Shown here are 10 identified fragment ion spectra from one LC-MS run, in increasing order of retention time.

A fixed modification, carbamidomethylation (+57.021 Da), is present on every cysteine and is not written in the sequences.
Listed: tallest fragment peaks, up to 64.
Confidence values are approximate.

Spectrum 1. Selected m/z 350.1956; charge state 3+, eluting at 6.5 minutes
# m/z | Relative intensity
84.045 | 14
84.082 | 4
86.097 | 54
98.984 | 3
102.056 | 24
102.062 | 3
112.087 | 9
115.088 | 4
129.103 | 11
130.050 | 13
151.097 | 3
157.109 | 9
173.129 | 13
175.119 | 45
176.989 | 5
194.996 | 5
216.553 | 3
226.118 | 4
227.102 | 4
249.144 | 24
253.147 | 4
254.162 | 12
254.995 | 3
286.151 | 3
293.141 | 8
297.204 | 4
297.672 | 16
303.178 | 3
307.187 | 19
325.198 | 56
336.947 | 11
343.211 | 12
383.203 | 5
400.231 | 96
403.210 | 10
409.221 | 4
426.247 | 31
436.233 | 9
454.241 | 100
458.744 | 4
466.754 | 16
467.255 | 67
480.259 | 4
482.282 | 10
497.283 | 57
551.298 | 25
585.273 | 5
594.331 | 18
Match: RPAEPPPQR selected as M+1
Confidence: high
Fragment assignments: 84.05 imm. E-H2O, 102.06 imm. E, 112.09 imm. R-NH3, 157.11 y(1)-H2O, 175.12 y(1), 226.12 internal-PQ, 227.10 internal-EP, 249.14 y(4)++, 254.16 b(2), 286.15 y(2)-NH3, 297.20 a(3), 297.67 y(5)++, 303.18 y(2), 307.19 b(3)-H2O, 325.20 b(3), 383.20 y(3)-NH3, 400.23 y(3), 426.25 a(4), 436.23 b(4)-H2O, 454.24 b(4), 480.26 y(4)-NH3, 497.28 y(4), 551.30 b(5), 594.33 y(5)

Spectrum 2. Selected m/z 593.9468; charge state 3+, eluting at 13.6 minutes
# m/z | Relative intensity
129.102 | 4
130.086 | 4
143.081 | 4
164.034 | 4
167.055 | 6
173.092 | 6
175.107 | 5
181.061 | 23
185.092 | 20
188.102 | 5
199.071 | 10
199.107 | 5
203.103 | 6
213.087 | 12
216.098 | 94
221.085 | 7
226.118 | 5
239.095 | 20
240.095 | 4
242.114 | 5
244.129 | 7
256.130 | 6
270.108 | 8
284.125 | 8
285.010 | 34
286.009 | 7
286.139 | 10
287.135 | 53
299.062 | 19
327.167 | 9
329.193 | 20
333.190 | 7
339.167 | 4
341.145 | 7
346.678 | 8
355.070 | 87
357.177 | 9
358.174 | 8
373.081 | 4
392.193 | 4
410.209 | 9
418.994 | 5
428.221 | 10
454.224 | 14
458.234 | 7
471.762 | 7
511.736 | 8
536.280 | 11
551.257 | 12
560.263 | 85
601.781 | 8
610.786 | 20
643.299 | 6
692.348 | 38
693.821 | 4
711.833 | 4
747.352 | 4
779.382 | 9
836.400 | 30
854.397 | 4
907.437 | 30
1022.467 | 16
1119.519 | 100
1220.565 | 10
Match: SQAATTTPDAGSPHEGPR
Confidence: high
Fragment assignments: 143.08 internal-AA, 173.09 internal-AT, 175.11 internal-TT-CO, 185.09 internal-SP, 188.10 a(2), 199.07 b(2)-NH3, 199.11 internal-TP, 203.10 internal-TT, 213.09 internal-PD, 216.10 b(2), 226.12 internal-AAT-H2O, 242.11 internal-GSP, 244.13 internal-AAT, 270.11 b(3)-NH3, 284.13 internal-PDA, 287.14 b(3), 329.19 y(3), 341.15 b(4)-NH3, 346.68 y(6)++, 358.17 b(4), 454.22 y(9)++, 458.23 y(4), 511.74 y(10)++, 551.26 y(11)-H2O++, 560.26 b(6), 601.78 y(12)-H2O++, 610.79 y(12)++, 643.30 b(7)-H2O, 692.35 y(6), 711.83 y(14)++, 747.35 y(15)++, 779.38 y(7), 836.40 y(8), 907.44 y(9), 1022.47 y(10), 1119.52 y(11), 1220.57 y(12)

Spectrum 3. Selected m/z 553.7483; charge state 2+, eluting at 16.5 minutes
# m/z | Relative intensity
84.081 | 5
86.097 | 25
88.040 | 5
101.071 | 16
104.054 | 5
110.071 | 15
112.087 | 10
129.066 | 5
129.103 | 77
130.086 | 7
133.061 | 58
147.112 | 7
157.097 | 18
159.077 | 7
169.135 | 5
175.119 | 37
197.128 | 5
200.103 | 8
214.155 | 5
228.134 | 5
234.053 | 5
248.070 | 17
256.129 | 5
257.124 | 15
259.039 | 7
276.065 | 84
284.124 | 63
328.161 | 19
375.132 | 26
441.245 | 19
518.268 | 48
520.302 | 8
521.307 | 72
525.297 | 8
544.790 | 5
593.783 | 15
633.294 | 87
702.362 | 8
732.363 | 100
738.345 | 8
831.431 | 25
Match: DCVVN[Deamidated]GANTR
Confidence: high
Fragment assignments: 88.04 a(1), 101.07 internal-GA-CO, 112.09 imm. R-NH3, 129.07 internal-GA, 175.12 y(1), 248.07 a(2), 276.07 b(2), 375.13 b(3), 518.27 y(5), 633.29 y(6), 732.36 y(7), 831.43 y(8)

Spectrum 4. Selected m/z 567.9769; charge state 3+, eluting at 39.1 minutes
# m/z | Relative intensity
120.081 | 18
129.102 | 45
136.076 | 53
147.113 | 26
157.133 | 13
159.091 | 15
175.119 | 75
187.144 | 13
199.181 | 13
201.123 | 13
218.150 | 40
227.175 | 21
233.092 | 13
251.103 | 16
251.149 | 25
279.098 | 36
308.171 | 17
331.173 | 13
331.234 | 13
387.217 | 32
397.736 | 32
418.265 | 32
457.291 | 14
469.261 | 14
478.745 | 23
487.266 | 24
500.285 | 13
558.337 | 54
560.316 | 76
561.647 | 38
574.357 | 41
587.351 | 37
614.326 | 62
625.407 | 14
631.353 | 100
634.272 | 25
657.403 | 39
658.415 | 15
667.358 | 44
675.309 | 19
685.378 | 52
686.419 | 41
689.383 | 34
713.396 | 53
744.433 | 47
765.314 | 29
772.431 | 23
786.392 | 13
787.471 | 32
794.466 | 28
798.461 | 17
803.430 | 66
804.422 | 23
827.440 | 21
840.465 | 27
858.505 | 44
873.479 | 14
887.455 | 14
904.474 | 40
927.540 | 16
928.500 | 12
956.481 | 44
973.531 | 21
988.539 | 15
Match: RLTENVNELAGNLTR selected as M+2
Confidence: high
Fragment assignments: 175.12 y(1), 478.75 b(8)++, 500.29 b(4), 560.32 y(5), 614.33 b(5), 631.35 y(6), 713.40 b(6), 744.43 y(7), 827.44 b(7), 873.48 y(8), 956.48 b(8)

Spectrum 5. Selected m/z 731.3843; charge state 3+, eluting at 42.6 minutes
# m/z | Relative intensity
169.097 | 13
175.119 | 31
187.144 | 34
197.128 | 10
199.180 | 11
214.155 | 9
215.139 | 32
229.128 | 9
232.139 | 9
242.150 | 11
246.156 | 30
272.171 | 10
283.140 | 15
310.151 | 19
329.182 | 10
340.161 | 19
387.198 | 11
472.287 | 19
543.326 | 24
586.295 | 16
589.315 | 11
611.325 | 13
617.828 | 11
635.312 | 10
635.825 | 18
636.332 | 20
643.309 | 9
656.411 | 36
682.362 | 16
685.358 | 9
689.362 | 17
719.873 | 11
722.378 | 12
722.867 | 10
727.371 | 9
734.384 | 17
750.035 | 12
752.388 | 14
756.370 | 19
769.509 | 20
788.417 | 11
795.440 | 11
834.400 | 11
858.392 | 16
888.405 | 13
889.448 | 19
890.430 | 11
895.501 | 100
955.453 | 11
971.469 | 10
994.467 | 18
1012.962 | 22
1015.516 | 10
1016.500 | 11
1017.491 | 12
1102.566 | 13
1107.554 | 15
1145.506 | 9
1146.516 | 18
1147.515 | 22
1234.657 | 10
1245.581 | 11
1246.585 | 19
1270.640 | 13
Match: ATHIETVPAPASGYLAHLDAR selected as M+2
Confidence: high
Fragment assignments: 175.12 y(1), 229.13 y(2)-NH3, 246.16 y(2), 310.15 b(3), 611.33 y(5), 635.31 b(6)-H2O, 635.83 y(12)++, 636.33 y(12)++ iso1, 682.36 y(6), 719.87 y(14)++, 734.38 b(7)-H2O, 752.39 b(7), 795.44 y(7), 1015.52 y(9), 1102.57 y(10), 1270.64 y(12)

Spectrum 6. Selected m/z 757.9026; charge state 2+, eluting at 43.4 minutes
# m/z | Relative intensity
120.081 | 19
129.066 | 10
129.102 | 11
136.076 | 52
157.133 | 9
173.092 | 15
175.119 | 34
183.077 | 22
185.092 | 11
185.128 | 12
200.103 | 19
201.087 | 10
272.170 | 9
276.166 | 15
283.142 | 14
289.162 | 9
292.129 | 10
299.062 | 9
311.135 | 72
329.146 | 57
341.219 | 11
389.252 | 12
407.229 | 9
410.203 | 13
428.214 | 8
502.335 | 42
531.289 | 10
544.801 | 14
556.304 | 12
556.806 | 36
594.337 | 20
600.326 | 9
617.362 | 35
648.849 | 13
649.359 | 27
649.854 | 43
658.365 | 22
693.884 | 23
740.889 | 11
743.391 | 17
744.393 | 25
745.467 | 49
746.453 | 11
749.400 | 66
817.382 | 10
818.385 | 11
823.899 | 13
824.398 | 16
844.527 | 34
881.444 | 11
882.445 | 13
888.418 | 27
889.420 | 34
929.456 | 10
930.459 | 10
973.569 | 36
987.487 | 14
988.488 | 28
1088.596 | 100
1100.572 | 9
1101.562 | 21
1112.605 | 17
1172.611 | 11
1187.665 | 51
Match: ALGTALVANGDLEGGR selected as M+1
Confidence: fairly high
Fragment assignments: 157.13 a(2), 175.12 y(1), 185.13 b(2), 289.16 y(3), 531.29 y(5), 817.38 y(8), 818.39 y(8) iso1, 888.42 y(9), 889.42 y(9) iso1, 987.49 y(10), 988.49 y(10) iso1, 1100.57 y(11)

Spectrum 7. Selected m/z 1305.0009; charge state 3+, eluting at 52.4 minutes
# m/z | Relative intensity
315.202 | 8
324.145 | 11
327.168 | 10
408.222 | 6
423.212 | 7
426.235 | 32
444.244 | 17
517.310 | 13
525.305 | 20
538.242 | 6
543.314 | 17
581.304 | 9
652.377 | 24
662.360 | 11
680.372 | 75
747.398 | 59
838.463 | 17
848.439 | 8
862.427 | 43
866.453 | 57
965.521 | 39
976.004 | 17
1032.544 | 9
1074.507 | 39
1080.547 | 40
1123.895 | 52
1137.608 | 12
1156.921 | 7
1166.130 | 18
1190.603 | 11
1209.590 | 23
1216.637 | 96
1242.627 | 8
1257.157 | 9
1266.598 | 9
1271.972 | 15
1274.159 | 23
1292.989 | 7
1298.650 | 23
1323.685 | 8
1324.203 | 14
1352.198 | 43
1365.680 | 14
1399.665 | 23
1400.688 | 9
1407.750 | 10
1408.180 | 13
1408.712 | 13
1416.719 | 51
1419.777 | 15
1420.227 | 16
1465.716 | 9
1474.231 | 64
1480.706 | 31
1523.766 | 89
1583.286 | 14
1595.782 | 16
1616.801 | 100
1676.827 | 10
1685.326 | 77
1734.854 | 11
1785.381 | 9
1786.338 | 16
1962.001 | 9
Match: VSGVTVHWVDEGVDTGPIIAQRPVPVEPDDTEQTLR selected as M+1
Confidence: high
Fragment assignments: 324.15 internal-HW, 423.21 internal-VHW, 426.24 b(5)-H2O, 444.24 b(5), 517.31 y(4), 525.31 b(6)-H2O, 538.24 internal-HWVD, 543.31 b(6), 652.38 a(7), 662.36 b(7)-H2O, 680.37 b(7), 747.40 y(6), 848.44 b(8)-H2O, 862.43 y(7), 866.45 b(8), 965.52 b(9), 976.00 y(17)++, 1032.54 y(18)++, 1074.51 y(9), 1080.55 b(10), 1137.61 y(20)++, 1166.13 y(21)++, 1209.59 b(11), 1216.64 y(22)++, 1242.63 y(34)+++, 1257.16 b(24)++, 1266.60 b(12), 1274.16 y(23)++, 1298.65 precursor-H2O+++, 1323.69 y(24)++, 1352.20 y(25)++, 1365.68 b(13), 1399.67 y(12), 1416.72 y(26)++, 1465.72 y(27)-NH3++, 1474.23 y(27)++, 1480.71 b(14), 1523.77 y(28)++, 1583.29 b(30)++, 1595.78 y(14), 1616.80 y(29)++, 1676.83 y(30)-NH3++, 1685.33 y(30)++, 1734.85 y(31)++, 1785.38 y(32)++, 1962.00 b(19)

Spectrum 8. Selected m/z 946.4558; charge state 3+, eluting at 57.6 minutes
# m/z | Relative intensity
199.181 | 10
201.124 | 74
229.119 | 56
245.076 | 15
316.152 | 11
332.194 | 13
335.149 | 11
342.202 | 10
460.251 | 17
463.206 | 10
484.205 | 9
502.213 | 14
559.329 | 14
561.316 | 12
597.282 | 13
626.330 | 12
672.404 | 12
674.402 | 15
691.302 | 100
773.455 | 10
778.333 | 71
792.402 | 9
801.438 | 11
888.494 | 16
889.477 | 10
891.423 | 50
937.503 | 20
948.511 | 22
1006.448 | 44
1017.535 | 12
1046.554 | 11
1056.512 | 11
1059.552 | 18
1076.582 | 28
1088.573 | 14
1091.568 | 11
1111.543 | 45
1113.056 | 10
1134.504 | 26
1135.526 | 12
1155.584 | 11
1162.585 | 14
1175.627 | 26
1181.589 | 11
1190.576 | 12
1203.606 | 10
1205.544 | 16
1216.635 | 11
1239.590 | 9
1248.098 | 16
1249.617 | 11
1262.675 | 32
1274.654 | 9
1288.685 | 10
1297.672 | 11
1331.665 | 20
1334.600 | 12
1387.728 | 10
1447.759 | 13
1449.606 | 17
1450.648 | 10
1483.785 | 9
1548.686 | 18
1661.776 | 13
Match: DLIDGTPGVGHLIVDEAQDLSPMQCR selected as M+1
Confidence: high
Fragment assignments: 201.12 a(2), 229.12 b(2), 245.08 internal-DE, 316.15 internal-DLS, 335.15 y(2), 342.20 b(3), 463.21 y(3), 561.32 internal-PGVGHL, 597.28 b(6)-H2O, 691.30 y(5), 778.33 y(6), 891.42 y(7), 1006.45 y(8), 1111.54 y(20)++, 1113.06 b(22)-H2O++, 1134.50 y(9), 1175.63 b(12), 1181.59 y(22)-H2O++, 1190.58 y(22)++, 1205.54 y(10), 1239.59 y(23)-NH3++, 1248.10 y(23)++, 1288.69 b(13), 1334.60 y(11), 1449.61 y(12), 1548.69 y(13), 1661.78 y(14)

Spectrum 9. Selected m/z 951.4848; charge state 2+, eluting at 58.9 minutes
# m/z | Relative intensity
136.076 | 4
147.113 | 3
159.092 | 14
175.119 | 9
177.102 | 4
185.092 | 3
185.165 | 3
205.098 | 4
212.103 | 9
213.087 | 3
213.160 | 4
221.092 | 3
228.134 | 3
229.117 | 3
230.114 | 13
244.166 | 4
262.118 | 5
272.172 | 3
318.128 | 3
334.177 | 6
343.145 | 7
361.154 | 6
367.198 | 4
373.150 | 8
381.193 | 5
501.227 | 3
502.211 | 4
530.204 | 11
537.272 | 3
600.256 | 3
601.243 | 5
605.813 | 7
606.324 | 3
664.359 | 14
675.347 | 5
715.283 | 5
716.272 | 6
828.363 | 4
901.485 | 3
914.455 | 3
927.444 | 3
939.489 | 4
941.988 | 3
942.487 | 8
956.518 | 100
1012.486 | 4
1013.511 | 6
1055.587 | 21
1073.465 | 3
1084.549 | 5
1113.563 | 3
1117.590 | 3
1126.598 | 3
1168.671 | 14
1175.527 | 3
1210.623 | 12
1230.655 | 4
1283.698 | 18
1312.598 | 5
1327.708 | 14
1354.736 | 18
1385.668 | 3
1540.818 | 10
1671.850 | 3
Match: QTMWADLVPAIQAATER selected as M+1
Confidence: high
Fragment assignments: 159.09 imm. W, 175.12 y(1), 185.17 internal-LV-CO, 212.10 b(2)-H2O, 213.09 b(2)-NH3, 213.16 internal-LV, 229.12 internal-DL, 230.11 b(2), 318.13 internal-MW, 343.15 b(3)-H2O, 361.15 b(3), 373.15 internal-WAD, 530.20 b(4)-NH3, 600.26 b(5)-H2O, 601.24 b(5)-NH3, 675.35 y(6), 715.28 b(6)-H2O, 716.27 b(6)-NH3, 927.44 b(8)-H2O, 939.49 y(9)-NH3, 941.99 precursor-H2O++, 942.49 precursor-H2O++ iso1, 956.52 y(9), 1055.59 y(10), 1168.67 y(11), 1283.70 y(12), 1354.74 y(13), 1540.82 y(14), 1671.85 y(15)

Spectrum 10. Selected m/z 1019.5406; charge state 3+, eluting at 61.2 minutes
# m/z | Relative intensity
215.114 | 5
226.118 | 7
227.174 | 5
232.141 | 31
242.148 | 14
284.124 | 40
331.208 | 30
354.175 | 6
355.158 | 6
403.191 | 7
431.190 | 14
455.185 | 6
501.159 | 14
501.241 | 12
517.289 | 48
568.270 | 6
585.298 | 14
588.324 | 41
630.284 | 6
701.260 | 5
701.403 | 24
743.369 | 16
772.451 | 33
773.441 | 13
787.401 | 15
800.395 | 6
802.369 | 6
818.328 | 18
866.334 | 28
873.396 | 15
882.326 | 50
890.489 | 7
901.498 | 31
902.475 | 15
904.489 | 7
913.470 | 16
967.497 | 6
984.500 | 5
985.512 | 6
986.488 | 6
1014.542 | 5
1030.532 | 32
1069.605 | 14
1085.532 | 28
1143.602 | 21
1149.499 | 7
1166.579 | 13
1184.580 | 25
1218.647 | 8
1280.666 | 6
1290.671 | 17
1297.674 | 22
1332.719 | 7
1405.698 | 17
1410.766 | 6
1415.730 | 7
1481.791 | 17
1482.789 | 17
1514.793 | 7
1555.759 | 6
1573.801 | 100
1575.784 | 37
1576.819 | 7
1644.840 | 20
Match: GPQAFELGIGDVLLAPADFLEEALAWVGR selected as M+2
Confidence: high
Fragment assignments: 215.11 y(2)-NH3, 226.12 internal-PQ, 227.17 internal-LL, 232.14 y(2), 284.12 internal-PAD, 331.21 y(3), 354.18 b(4), 355.16 internal-APAD, 431.19 internal-PADF, 501.24 b(5), 517.29 y(4), 588.32 y(5), 630.28 b(6), 701.40 y(6), 743.37 b(7), 772.45 y(7), 787.40 y(14)++, 800.40 b(8), 901.50 y(8), 913.47 b(9), 1030.53 y(9), 1085.53 b(11), 1143.60 y(10), 1166.58 b(12)-H2O, 1184.58 b(12), 1280.67 b(13)-NH3, 1290.67 y(11), 1297.67 b(13), 1405.70 y(12), 1410.77 b(14), 1481.79 b(15), 1482.79 b(15) iso1, 1573.80 y(14), 1644.84 y(15)

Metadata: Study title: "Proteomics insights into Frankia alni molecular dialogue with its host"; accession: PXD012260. Origin (species): Frankia alni ACN14a. The sample: strain: ACN14a. Digestion of the proteins employed trypsin. The spectra were recorded on Q Exactive.